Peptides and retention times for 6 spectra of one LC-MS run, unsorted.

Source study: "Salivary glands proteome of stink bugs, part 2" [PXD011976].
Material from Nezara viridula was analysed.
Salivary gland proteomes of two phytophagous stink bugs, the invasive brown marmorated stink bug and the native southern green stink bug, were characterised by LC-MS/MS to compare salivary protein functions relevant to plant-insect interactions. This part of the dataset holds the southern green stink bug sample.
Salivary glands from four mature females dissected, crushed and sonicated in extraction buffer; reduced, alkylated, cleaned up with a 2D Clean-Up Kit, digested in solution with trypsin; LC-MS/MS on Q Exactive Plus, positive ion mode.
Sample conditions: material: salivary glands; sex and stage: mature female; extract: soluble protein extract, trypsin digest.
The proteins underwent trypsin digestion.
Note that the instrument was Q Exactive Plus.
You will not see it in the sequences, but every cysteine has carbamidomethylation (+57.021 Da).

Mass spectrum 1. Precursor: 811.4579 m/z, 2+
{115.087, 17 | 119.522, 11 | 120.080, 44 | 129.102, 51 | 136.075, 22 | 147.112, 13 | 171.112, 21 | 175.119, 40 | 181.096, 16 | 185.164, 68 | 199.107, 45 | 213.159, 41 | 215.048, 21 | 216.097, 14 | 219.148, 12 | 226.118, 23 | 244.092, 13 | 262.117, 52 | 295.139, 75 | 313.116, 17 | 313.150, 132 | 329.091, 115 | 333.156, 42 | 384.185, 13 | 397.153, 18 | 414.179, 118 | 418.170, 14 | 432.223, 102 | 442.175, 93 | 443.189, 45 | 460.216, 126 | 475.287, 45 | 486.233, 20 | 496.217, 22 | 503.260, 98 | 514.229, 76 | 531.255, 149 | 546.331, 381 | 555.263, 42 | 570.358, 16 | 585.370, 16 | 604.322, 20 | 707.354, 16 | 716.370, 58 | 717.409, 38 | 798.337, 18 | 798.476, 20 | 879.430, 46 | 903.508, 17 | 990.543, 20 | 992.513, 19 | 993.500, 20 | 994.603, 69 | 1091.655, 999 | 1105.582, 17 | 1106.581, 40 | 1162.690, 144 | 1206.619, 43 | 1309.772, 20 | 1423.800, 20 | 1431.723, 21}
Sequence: PTNFAPPVNVSPLIR
Match probability: 99%
Interpreted peaks: 120.080 Imm-F | 171.112 a2 | 175.119 y1 | 181.096 b2-H2O | 199.107 b2 | 216.097 TN internal | 262.117 NF internal | 295.139 b3-H2O | 313.150 b3 | 333.156 NFA internal | 432.223 a4 | 443.189 b4-NH3 | 460.216 b4 | 503.260 a5 | 514.229 b5-NH3 | 531.255 b5 | 546.331 y10++ | 585.370 y5 | 707.354 b7-H2O | 798.476 y7 | 994.603 y9 | 1091.655 y10 | 1162.690 y11 | 1423.800 y13
Retention time: 43.5 min

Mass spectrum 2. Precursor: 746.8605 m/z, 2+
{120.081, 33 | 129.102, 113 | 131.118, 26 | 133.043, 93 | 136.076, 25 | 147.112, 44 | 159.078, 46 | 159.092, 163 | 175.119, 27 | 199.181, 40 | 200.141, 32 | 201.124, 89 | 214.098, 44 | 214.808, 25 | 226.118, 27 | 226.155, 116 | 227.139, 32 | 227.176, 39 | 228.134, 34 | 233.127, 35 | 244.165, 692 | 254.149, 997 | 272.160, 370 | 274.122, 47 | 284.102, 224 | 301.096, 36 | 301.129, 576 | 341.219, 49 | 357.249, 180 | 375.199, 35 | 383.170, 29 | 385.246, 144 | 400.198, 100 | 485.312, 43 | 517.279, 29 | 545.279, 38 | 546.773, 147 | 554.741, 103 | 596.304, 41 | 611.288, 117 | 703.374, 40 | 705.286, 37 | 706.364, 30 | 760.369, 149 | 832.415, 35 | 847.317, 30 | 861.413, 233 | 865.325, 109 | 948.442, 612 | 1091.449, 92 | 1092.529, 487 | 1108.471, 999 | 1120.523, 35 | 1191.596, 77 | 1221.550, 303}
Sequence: ASLLCSTCDQLPK
Match probability: 99%
Interpreted peaks: 129.102 y1-H2O | 133.043 Imm-C(cam) | 147.112 y1 | 159.078 b2 | 199.181 LL-CO internal | 201.124 SL internal | 226.155 y2-H2O | 227.139 y2-NH3 | 227.176 LL internal | 244.165 y2 | 254.149 b3-H2O | 272.160 b3 | 274.122 LC internal | 357.249 y3 | 385.246 b4 | 485.312 y4 | 517.279 a5 | 545.279 b5 | 554.741 y9++ | 611.288 y10++ | 760.369 y6 | 861.413 y7 | 948.442 y8 | 1091.449 y9-NH3 | 1108.471 y9 | 1221.550 y10
Retention time: 30.1 min

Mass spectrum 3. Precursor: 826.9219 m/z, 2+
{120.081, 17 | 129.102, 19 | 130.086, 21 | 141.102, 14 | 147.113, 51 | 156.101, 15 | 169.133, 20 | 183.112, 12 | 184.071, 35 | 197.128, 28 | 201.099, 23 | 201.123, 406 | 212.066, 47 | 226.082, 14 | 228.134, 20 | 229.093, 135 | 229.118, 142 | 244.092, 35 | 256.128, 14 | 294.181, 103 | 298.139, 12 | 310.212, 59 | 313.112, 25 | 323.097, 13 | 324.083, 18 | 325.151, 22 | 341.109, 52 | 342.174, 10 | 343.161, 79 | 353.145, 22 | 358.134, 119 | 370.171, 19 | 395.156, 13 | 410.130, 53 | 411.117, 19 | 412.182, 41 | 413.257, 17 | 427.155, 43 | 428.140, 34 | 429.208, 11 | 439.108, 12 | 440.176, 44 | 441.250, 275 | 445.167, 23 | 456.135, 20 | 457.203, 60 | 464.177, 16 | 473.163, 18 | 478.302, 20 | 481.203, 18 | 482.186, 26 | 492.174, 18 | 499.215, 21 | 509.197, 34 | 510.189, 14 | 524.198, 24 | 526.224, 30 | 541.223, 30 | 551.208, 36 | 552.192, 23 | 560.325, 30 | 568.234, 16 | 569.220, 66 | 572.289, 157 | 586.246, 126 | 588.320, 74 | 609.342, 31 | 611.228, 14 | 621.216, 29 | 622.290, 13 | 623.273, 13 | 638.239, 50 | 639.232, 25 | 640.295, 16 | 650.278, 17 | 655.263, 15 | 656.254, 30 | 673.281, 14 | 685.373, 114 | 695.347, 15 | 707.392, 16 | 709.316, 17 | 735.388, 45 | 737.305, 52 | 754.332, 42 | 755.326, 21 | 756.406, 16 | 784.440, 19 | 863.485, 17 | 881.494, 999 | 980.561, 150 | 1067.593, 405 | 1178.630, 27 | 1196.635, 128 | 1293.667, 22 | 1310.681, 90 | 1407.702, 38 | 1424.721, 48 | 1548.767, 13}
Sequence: DINNESVPVLMFFK
Match probability: 99%
Interpreted peaks: 120.081 Imm-F | 129.102 y1-H2O | 130.086 y1-NH3 | 147.113 y1 | 169.133 VP-CO internal | 197.128 VP internal | 201.099 NN-CO internal | 201.123 a2 | 226.082 NE-H2O internal | 228.134 IN internal | 229.093 NN internal | 229.118 b2 | 244.092 NE internal | 294.181 y2 | 310.212 PVL internal | 325.151 b3-H2O | 342.174 INN internal | 343.161 b3 | 358.134 NNE internal | 429.208 a4 | 440.176 b4-NH3 | 441.250 y3 | 445.167 NNES internal | 457.203 b4 | 568.234 b5-H2O | 569.220 b5-NH3 | 572.289 y4 | 586.246 b5 | 588.320 PVLMF internal | 655.263 b6-H2O | 656.254 b6-NH3 | 673.281 b6 | 685.373 y5 | 735.388 PVLMFF internal | 754.332 b7-H2O | 755.326 b7-NH3 | 784.440 y6 | 881.494 y7 | 980.561 y8 | 1067.593 y9 | 1178.630 y10-H2O | 1196.635 y10 | 1310.681 y11 | 1407.702 y12-NH3 | 1424.721 y12
Retention time: 59.8 min

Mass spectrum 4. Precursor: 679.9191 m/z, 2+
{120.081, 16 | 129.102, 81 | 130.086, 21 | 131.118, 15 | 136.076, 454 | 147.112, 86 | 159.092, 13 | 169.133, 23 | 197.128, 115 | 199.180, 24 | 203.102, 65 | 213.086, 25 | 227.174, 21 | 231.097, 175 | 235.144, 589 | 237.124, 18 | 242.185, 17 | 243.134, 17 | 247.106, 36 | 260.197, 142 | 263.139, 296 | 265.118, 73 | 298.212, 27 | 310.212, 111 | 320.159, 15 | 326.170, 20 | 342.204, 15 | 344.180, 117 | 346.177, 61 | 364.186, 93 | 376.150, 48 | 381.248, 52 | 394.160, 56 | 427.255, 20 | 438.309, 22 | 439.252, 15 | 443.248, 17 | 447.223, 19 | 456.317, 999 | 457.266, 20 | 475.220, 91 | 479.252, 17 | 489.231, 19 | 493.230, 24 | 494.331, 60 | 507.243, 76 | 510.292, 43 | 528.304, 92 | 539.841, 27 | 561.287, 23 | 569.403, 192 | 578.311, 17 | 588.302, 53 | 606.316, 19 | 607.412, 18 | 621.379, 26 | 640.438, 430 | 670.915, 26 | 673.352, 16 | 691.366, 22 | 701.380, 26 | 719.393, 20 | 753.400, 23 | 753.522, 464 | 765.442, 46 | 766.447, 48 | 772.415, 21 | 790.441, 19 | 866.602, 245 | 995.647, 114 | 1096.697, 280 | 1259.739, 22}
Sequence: VYTELLAIPVIK
Match probability: 99%
Interpreted peaks: 129.102 y1-H2O | 130.086 y1-NH3 | 136.076 Imm-Y | 147.112 y1 | 169.133 PV-CO internal | 197.128 PV internal | 199.180 LL-CO internal | 203.102 TE-CO internal | 213.086 TE-H2O internal | 227.174 LL internal | 231.097 TE internal | 235.144 a2 | 237.124 YT-CO internal | 242.185 y2-H2O | 243.134 EL internal | 247.106 YT-H2O internal | 260.197 y2 | 263.139 b2 | 265.118 YT internal | 298.212 LLA internal | 310.212 IPV internal | 326.170 TEL-H2O internal | 344.180 TEL internal | 346.177 b3-H2O | 364.186 b3 | 376.150 YTE-H2O internal | 381.248 AIPV internal | 394.160 YTE internal | 427.255 ELLA internal | 438.309 y4-H2O | 456.317 y4 | 457.266 TELL internal | 475.220 b4-H2O | 493.230 b4 | 507.243 YTEL internal | 539.841 y10-H2O++ | 569.403 y5 | 588.302 b5-H2O | 606.316 b5 | 621.379 y11-H2O++ | 640.438 y6 | 670.915 parent-H2O++ | 701.380 b6-H2O | 719.393 b6 | 753.522 y7 | 772.415 b7-H2O | 790.441 b7 | 866.602 y8 | 995.647 y9 | 1096.697 y10
Retention time: 51.0 min

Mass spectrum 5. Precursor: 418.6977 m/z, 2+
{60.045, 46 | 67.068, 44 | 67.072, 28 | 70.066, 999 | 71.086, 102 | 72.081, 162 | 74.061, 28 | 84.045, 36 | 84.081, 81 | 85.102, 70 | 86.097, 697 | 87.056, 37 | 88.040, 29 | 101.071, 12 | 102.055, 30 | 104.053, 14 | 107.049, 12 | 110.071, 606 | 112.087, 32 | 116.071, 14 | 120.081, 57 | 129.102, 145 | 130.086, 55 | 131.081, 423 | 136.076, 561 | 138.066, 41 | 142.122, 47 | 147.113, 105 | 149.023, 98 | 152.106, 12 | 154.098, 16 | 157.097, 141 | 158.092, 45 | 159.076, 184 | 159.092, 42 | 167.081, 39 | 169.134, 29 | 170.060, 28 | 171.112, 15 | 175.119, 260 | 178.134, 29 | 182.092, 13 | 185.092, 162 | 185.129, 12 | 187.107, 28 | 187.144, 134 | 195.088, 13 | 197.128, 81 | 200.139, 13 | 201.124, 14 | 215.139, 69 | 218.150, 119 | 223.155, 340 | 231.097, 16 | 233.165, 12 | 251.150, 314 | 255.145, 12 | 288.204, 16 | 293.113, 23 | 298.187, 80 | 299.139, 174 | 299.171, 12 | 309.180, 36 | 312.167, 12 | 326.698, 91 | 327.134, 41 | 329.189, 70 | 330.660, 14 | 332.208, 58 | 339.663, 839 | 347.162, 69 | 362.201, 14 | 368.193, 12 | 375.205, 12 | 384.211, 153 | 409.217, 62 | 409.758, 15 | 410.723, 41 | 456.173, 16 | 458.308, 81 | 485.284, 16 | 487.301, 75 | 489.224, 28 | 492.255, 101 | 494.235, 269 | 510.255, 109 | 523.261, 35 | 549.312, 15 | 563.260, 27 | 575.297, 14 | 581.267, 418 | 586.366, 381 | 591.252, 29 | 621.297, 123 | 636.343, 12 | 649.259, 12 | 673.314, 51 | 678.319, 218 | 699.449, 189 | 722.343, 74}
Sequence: SAPSFGDR
Match probability: 99%
Interpreted peaks: 60.045 a1 | 70.066 Imm-P | 88.040 Imm-D | 112.087 Imm-R-NH3 | 120.081 Imm-F | 131.081 a2 | 158.092 y1-NH3 | 159.076 b2 | 175.119 y1 | 330.660 y6-H2O++ | 339.663 y6++ | 494.235 y4 | 563.260 y5-H2O | 581.267 y5 | 678.319 y6
Apparently also in the isolation window: HLVQALR/2 at m/z 418.76, with 251.150 b2 | 288.204 y2 | 487.301 y4 | 549.312 b5 | 586.366 y5 | 699.449 y6
Retention time: 15.5 min

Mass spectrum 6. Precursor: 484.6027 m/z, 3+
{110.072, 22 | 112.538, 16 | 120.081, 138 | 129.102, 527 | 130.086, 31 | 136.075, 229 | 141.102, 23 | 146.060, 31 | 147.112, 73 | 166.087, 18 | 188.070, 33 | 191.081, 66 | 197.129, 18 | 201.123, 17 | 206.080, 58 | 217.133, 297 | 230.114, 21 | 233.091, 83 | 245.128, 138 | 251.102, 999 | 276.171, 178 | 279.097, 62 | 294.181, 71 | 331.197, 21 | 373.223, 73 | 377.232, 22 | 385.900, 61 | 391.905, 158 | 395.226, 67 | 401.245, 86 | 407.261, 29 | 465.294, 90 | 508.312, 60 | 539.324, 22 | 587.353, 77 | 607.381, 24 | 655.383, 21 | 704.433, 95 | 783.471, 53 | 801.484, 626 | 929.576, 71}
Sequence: DYPFKPPTVLFK
Match probability: 98%
Interpreted peaks: 120.081 Imm-F | 129.102 y1-H2O | 130.086 y1-NH3 | 136.075 Imm-Y | 147.112 y1 | 201.123 TV internal | 217.133 PF-CO internal | 245.128 PF internal | 251.102 a2 | 276.171 y2-H2O | 279.097 b2 | 294.181 y2 | 373.223 PFK internal | 391.905 y10+++ | 395.226 PPTV internal | 401.245 y7++ | 407.261 y3 | 465.294 y8++ | 508.312 PPTVL internal | 587.353 y10++ | 607.381 y5 | 655.383 PPTVLF internal | 704.433 y6 | 783.471 y7-H2O | 801.484 y7 | 929.576 y8
Retention time: 44.2 min